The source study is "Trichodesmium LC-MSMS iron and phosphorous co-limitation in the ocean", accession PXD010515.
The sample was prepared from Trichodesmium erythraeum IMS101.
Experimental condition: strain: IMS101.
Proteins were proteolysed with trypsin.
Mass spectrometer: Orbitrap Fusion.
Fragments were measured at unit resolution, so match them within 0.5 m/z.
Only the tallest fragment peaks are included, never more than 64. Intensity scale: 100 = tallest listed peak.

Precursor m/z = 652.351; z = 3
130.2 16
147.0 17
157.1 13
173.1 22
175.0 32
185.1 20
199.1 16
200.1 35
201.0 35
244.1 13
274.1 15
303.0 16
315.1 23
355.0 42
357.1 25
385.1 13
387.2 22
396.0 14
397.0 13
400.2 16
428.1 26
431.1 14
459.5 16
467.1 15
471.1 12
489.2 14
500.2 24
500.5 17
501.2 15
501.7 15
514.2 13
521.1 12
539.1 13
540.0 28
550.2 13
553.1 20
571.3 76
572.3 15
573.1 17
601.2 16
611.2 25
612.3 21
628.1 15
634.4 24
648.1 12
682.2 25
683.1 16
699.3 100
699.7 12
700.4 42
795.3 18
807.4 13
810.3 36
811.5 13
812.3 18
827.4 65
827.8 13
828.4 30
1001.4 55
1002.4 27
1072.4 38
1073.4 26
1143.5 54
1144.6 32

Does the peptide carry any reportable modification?
Yes, it carries propionamide on C11.

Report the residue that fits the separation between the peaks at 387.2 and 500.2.
A residue mass of 113.1, that of leucine or isoleucine (L/I), matches the observed gap of 113.0.

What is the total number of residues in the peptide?
Number of residues: 18.

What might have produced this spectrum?
AENIEAAIAAC[+71.0371]QQALLVR
Estimated confidence: 90%

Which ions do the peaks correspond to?
m/z 175.0: y(1)
m/z 274.1: y(2)
m/z 387.2: y(3)
m/z 500.2: y(4)
m/z 571.3: y(5)
m/z 827.4: y(7)
m/z 1001.4: y(8)
m/z 1072.4: y(9)
m/z 1143.5: y(10)
m/z 699.7: y(13)^2+
m/z 201.0: b(2)
m/z 315.1: b(3)
m/z 428.1: b(4)
m/z 628.1: b(6)
m/z 812.3: b(8)
m/z 810.3: y(7)-NH3
m/z 539.1: b(5)-H2O
m/z 611.2: b(6)-NH3
m/z 682.2: b(7)-NH3
m/z 173.1: a(2)
m/z 699.3: y(6) or b(7)
m/z 811.5: y(7)-NH3 M+1
m/z 1002.4: y(8) M+1
m/z 1073.4: y(9) M+1
m/z 1144.6: y(10) M+1

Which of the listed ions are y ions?
y1, y2, y3, y4, y5, y7, y8, y9, y10 and y13.

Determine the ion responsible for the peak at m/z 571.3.
m/z 571.3 is y(5): the last 5 residues (ALLVR), charge 1+.